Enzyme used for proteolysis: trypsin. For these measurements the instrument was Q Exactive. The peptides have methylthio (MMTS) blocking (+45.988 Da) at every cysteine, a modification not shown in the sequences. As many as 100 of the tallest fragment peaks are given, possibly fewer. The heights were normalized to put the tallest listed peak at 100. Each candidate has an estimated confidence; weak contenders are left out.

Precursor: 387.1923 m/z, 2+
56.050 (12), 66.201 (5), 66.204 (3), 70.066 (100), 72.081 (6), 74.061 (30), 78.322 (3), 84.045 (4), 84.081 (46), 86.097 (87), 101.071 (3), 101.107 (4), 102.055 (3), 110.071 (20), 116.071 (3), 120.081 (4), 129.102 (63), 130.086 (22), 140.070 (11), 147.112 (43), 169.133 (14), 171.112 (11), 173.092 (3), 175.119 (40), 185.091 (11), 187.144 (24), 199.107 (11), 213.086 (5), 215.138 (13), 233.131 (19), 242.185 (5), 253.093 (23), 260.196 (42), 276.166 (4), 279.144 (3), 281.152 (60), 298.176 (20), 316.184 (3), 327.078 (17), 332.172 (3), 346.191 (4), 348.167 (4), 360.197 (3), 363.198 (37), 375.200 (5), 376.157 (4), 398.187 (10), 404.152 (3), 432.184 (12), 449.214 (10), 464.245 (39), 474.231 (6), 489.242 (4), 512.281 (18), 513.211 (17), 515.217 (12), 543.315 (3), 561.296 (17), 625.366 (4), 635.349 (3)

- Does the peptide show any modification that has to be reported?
  Yes. On the peptide: cyclisation to pyroglutamate on the N-terminus.

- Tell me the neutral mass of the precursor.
  It is 772.370 Da, since (m/z − 1.00728) × 2 gives that value.

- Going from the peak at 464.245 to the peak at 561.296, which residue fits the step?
  The difference is 97.051, which corresponds to proline (P), residue mass 97.053.

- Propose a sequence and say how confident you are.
  (-17.03)-QTPTSTR
ID confidence: 98%

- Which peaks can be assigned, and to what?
  * 175.119 = y1
* 276.166 = y2
* 363.198 = y3
* 464.245 = y4
* 561.296 = y5
* 281.152 = y5²⁺
* 213.086 = b2
* 84.045 = a1
* 185.091 = a2
* 70.066 = immonium P
* 74.061 = immonium T
* 101.071 = immonium Q

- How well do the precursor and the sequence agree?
  -1.9 ppm, based on a calculated m/z of 387.1930.

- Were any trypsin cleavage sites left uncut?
  There are none.